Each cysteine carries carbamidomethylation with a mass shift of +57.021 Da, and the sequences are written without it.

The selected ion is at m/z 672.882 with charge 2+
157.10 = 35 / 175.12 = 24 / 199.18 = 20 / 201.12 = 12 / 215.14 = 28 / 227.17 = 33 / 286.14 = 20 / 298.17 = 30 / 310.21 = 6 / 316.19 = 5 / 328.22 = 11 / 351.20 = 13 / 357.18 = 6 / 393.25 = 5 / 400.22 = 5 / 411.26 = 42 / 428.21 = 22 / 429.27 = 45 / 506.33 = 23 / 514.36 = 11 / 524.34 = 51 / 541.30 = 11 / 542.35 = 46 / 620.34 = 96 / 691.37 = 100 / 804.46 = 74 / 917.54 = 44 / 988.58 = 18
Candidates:
1. GVEAALLAPTAFGK, probability 99%
Mods: none | Molecular formula: C62H101N15O18 | Theoretical neutral mass: 1343.7449 Da | Bond coverage: 8 of 13 | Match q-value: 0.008 | Observed mass: 1343.749 Da
Peak labels: 157.10 b2, 199.18 internal LL-CO, 227.17 internal LL, 286.14 b3, 351.20 y3, 357.18 b4, 400.22 a5, 428.21 b5, 541.30 b6, 620.34 y6, 691.37 y7, 804.46 y8, 917.54 y9, 988.58 y10

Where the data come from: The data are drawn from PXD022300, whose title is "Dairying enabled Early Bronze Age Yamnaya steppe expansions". enzyme=trypsin. Source instrument: Q Exactive HF.